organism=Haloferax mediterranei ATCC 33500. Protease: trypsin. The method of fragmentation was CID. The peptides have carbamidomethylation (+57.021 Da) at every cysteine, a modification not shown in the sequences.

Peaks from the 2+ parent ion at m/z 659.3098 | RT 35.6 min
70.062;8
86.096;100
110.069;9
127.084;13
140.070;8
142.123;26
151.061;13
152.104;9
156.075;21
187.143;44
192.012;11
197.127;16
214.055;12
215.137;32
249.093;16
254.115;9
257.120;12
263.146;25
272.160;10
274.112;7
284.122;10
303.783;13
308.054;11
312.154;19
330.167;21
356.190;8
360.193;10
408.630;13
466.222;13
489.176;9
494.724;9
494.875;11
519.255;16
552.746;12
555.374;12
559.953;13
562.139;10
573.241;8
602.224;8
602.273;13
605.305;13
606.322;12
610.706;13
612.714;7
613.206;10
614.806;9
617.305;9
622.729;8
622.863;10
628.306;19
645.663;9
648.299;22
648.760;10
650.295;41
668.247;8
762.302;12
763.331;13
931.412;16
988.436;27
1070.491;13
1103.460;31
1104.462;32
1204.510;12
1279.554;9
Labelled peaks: 156.075 -> y(1) +H | 257.120 -> y(2) +T | 356.190 -> y(3) +V | 519.255 -> y(4) +Y | 648.299 -> y(5) +E | 763.331 -> y(6) +D | 931.412 -> y(8) +PA | 988.436 -> y(9) +G | 494.724 -> y(9)(2+) | 1103.460 -> y(10) +D | 1204.510 -> y(11) +T | 215.137 -> b(2) +IT | 330.167 -> b(3) +D | 197.127 -> b(2)-18 | 312.154 -> b(3)-18 | 466.222 -> b(5)-18 | 187.143 -> a(2) | 650.295 -> parent-18(2+) | 284.122 -> internal PAD | 86.096 -> imm. L/I | 110.069 -> imm. H | 1104.462 -> y(10) isotope
Shortlist:
1) ITDGPADEYVTH (0.90)
Calculated mass: 1316.5885 Da
Error: +12.6 ppm
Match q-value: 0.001
Protein match: (2Fe-2S)-binding protein (fdx, I3R5R2)
Residues: 148-159
Measured neutral mass: 1316.605 Da
Termini: one end was not made by the enzyme
Order taken from the database: P5-A6